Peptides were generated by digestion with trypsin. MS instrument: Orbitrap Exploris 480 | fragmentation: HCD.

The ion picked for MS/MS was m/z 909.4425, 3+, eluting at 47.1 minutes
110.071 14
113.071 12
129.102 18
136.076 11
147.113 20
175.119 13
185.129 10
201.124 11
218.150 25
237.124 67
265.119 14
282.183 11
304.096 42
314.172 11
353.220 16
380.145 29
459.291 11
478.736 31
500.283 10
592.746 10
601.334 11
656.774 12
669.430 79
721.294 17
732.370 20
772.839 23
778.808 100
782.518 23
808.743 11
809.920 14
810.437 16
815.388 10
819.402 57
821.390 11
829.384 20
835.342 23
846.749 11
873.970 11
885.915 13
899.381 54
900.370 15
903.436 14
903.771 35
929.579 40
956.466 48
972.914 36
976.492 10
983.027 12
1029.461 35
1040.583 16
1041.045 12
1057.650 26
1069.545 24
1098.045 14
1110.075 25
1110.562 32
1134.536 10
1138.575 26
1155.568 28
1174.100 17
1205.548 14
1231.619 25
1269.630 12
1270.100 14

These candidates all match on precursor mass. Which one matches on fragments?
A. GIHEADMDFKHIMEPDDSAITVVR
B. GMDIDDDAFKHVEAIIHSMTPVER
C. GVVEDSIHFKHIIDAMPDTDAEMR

Selected: B, GMDIDDDAFKHVEAIIHSMTPVER.

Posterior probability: 0.90
Fragment assignments:
y1: 175.119
y4: 500.283
y5: 601.334
y6: 732.370
y7: 819.402
y8: 956.466
y8^2: 478.736
y9: 1069.545
y14^2: 809.920
y15^2: 873.970
y17^2: 983.027
y19^2: 1098.045
y20^2: 1155.568
y22^2: 1269.630
y22^3: 846.749
b3: 304.096
b14^2: 772.839
b15^2: 829.384
b16^2: 885.915
parent-18^3: 903.436
parent-17^3: 903.771
internal EAI: 314.172
imm H: 110.071